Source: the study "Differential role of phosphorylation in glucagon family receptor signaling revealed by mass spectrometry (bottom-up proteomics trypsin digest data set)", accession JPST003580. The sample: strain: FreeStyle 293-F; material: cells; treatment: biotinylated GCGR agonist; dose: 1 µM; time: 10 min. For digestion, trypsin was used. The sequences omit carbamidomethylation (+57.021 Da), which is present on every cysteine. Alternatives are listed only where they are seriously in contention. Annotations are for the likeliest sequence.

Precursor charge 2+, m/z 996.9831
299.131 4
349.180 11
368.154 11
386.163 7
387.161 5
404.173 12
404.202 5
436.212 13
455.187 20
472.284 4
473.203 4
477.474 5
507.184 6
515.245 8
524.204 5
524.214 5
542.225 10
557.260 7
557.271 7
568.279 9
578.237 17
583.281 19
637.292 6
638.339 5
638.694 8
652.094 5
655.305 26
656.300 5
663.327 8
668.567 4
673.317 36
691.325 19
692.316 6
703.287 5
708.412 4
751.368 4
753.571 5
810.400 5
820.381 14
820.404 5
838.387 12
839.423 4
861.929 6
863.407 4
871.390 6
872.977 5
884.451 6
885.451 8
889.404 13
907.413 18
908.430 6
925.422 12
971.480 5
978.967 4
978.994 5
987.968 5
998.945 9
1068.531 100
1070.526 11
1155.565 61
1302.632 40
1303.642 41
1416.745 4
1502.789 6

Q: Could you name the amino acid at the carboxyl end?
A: Arginine, i.e. R.

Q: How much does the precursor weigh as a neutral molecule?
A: 1991.952 Da, obtained as 2 × (m/z − 1.00728).

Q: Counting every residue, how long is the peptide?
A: Length: 20 residues.

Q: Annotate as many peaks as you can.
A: 349.180: y3 | 386.163: b5-H2O | 404.173: b5 | 436.212: y4 | 473.203: b6-H2O | 578.237: b7 | 583.281: y5 | 663.327: a8 | 673.317: b8-H2O | 691.325: b8 | 810.400: a9 | 820.381: b9-H2O | 838.387: b9 | 884.451: y8 | 907.413: b10-H2O | 925.422: b10 | 971.480: y9 | 987.968: p-H2O²⁺ | 1068.531: y10 | 1155.565: y11 | 1302.632: y12 | 1303.642: y12+i

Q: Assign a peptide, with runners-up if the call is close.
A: SASSASSLFSPSSTLFSSSR (99%)

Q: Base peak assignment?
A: The ion y10 accounts for m/z 1068.531: the last 10 residues (PSSTLFSSSR), charge 1+.

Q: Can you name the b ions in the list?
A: b5, b7, b8, b9 and b10.